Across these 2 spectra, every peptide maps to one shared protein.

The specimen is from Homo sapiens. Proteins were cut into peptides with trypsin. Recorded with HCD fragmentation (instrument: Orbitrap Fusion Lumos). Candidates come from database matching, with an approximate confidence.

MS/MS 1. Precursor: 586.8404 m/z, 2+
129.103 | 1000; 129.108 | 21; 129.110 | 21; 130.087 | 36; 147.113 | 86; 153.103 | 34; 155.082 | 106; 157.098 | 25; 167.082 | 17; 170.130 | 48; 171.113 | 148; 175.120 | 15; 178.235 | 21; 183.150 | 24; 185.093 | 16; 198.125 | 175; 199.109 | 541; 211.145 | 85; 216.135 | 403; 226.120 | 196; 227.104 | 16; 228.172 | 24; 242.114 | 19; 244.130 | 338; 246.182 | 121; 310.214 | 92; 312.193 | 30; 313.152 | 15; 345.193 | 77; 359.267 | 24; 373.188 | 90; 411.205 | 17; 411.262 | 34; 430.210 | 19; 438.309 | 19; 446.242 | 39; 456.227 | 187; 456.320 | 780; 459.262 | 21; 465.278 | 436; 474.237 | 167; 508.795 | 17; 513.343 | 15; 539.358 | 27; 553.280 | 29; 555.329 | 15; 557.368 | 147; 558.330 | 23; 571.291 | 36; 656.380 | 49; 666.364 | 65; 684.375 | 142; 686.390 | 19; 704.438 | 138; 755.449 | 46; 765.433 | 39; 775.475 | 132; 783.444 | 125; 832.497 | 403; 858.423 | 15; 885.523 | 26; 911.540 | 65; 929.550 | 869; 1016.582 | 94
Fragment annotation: y1 +K = 147.113, y2 +V = 246.182, y3 +L = 359.267, y4 +P = 456.320, y5 +T = 557.368, y6 +F = 704.438, y7 +A = 775.475, y8 +G = 832.497, y9 +P = 929.550, y9^2 = 465.278, y10 +S = 1016.582, y10^2 = 508.795, b1 +(cam)-V = 157.098, b2 +S = 244.130, y1-NH3 = 130.087, y2-H2O = 228.172, y4-H2O = 438.309, y5-H2O = 539.358, y9-H2O = 911.540, b2-H2O = 226.120, a1 = 129.103, a2 = 216.135, int. PG = 155.082, int. SP-H2O = 167.082, int. TP-CO = 171.113, int. PL-CO = 183.150, int. SP = 185.093, int. TP = 199.109, int. PL = 211.145, int. SPG = 242.114, int. PLV = 310.214, int. TPL = 312.193, int. SPGA = 313.152, int. PGAF = 373.188, int. TPLV = 411.262, int. FTPL = 459.262, int. PGAFT = 474.237, int. PGAFTP = 571.291
Leading candidate: (cam)-VSPGAFTPLVK [fairly high]

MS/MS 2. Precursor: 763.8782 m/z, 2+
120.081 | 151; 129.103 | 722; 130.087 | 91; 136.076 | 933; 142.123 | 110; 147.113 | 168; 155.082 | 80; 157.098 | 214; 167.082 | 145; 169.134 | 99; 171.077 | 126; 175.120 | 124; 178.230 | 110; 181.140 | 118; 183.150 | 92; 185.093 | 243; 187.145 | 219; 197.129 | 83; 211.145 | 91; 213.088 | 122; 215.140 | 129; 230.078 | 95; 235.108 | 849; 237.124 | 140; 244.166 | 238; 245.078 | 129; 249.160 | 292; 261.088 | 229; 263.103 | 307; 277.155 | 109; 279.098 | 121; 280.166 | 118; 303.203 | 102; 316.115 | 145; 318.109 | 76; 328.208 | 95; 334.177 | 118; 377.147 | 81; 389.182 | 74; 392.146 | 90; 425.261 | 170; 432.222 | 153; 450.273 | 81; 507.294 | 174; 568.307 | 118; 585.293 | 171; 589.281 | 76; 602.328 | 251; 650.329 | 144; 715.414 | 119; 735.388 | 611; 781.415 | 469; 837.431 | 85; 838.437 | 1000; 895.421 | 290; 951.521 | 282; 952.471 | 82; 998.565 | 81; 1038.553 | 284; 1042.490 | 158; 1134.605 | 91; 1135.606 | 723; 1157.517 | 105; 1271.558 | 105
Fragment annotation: y1 +R(+6) = 181.140, y2 +F = 328.208, y3 +P = 425.261, y4 +C(cam) = 585.293, y6 +PV = 781.415, y7 +G = 838.437, y8 +L = 951.521, y9 +S = 1038.553, y10 +P = 1135.606, y10^2 = 568.307, b2 +DF = 263.103, b3 +E = 392.146, a2 = 235.108, imm. F = 120.081
Leading candidate: DFEPSLGPVC(cam)PFR(+6) [high]

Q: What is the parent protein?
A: Decorin (DCN, P07585).

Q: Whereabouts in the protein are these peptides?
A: DFEPSLGPVCPFR (45-57), VSPGAFTPLVK (120-130).

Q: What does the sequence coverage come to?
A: 24 out of 359 residues (7%).